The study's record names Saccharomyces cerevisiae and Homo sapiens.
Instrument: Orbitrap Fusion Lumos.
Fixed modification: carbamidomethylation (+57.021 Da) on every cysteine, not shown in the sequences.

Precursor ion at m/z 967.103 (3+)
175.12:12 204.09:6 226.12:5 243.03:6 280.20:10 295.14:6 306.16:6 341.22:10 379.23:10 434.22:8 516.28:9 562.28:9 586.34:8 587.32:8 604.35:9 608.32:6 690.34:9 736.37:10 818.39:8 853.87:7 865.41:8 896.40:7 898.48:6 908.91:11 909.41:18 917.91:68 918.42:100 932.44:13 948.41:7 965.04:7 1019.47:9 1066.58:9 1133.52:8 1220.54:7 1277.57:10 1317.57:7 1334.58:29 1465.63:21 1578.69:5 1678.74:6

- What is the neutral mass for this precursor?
  It is 2898.287 Da, since (m/z − 1.00728) × 3 gives that value.

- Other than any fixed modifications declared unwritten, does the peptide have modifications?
  Modified: yes (phosphorylation on S9).

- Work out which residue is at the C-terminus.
  Arginine, written R.

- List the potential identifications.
  QPPPLAPQS[Phospho]PQGGVMGGSNSNQQQQMR
Estimated probability: 99%

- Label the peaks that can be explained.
  y1+ = 175.12, y2+ = 306.16, y3+ = 434.22, y4+ = 562.28, y5+ = 690.34, y6+ = 818.39, y7+ = 932.44, y8+ = 1019.47, y9+ = 1133.52, y10+ = 1220.54, y11+ = 1277.57, y12+ = 1334.58, y13+ = 1465.63, y16+ = 1678.74, b2+ = 226.12, b6+ = 604.35, b5-NH3+ = 516.28, b6-H2O+ = 586.34, b6-NH3+ = 587.32, b9-H3PO4+ = 898.48, internal PPLA = 379.23

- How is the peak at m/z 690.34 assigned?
  The annotation at m/z 690.34 is y5+, which stands for the last 5 residues (QQQMR), charge 1+.

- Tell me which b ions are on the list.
  b2 and b6.